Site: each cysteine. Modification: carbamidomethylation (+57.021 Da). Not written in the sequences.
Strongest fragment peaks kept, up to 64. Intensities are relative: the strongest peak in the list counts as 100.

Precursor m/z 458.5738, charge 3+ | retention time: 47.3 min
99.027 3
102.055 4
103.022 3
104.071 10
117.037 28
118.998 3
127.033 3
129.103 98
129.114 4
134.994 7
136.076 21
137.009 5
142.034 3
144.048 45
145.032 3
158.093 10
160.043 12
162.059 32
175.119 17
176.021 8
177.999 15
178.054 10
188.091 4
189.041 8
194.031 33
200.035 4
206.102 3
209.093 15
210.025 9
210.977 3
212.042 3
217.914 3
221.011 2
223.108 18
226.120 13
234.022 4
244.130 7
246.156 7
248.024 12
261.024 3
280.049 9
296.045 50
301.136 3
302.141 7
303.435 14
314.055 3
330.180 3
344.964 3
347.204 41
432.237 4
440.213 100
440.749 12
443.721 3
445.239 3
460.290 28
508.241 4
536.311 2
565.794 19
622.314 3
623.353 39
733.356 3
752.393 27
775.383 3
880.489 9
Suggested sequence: DKSYKEYLTAR
Estimated confidence: 98%
Runners-up: none
Modifications: none
Theoretical neutral mass: 1372.6987 Da
Precursor error: +0.6 ppm
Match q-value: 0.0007
Protein: U3 small nucleolar RNA-associated protein 18 homolog (Dvir\GJ14994, B4MFP9)
Organism: Drosophila virilis
Fragment matches:
99.027 3 ?
102.055 4 imm(E)
103.022 3 ?
104.071 10 ?
117.037 28 ?
118.998 3 ?
127.033 3 ?
129.103 98 ?
129.114 4 imm(R)
134.994 7 ?
136.076 21 imm(Y)
137.009 5 ?
142.034 3 ?
144.048 45 ?
145.032 3 ?
158.093 10 y(1)-NH3
160.043 12 ?
162.059 32 ?
175.119 17 y(1)
176.021 8 ?
177.999 15 ?
178.054 10 ?
188.091 4 ?
189.041 8 ?
194.031 33 ?
200.035 4 ?
206.102 3 ?
209.093 15 ?
210.025 9 ?
210.977 3 ?
212.042 3 ?
217.914 3 ?
221.011 2 ?
223.108 18 ?
226.120 13 b(2)-H2O
234.022 4 ?
244.130 7 b(2)
246.156 7 y(2)
248.024 12 ?
261.024 3 ?
280.049 9 ?
296.045 50 ?
301.136 3 ?
302.141 7 ?
303.435 14 ?
314.055 3 ?
330.180 3 y(3)-NH3
344.964 3 ?
347.204 41 y(3)
432.237 4 y(7)-NH3(2+)
440.213 100 ?
440.749 12 y(7)(2+)
443.721 3 ?
445.239 3 ?
460.290 28 y(4)
508.241 4 internal SYKE
536.311 2 ?
565.794 19 y(9)(2+)
622.314 3 b(5)
623.353 39 y(5)
733.356 3 b(6)-H2O
752.393 27 y(6)
775.383 3 ?
880.489 9 y(7)

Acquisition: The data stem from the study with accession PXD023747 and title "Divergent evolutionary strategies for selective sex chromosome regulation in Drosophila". Organism: Drosophila virilis. The proteins had been digested by trypsin. The mass spectrometer used was Q Exactive HF, with HCD as the fragmentation method.